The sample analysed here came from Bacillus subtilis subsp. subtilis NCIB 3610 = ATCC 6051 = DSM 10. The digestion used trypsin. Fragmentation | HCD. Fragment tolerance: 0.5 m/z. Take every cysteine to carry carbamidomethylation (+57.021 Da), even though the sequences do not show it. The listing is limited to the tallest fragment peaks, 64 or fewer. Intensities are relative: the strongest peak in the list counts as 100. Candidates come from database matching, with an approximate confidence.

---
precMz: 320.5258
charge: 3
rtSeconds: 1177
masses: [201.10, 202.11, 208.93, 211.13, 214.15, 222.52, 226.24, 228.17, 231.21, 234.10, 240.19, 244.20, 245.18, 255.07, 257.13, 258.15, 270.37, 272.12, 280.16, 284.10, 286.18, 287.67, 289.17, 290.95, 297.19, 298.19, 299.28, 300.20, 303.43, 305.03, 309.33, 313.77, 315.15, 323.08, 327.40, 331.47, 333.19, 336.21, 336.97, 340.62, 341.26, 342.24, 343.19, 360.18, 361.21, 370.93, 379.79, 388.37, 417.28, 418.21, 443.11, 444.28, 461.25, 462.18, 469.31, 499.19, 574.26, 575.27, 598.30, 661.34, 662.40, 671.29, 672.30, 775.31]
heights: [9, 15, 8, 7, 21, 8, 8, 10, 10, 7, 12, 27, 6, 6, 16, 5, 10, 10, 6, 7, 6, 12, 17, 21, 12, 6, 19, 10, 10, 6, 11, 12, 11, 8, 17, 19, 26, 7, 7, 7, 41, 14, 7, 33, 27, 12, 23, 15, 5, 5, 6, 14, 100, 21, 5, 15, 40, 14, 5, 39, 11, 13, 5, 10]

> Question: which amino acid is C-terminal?
R, arginine.

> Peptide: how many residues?
9 residues long.

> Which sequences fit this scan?
ALNSLTGKR - 99%

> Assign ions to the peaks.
{"y4 2+": 231.21, "y2-NH3": 286.18, "y5 2+": 287.67, "y6 2+": 331.47, "y3": 360.18, "y7 2+": 388.37, "y4": 461.25, "y4 isotope": 462.18, "b5": 499.19, "y5": 574.26, "y5 isotope": 575.27, "y6": 661.34, "y6 isotope": 662.40, "y7": 775.31}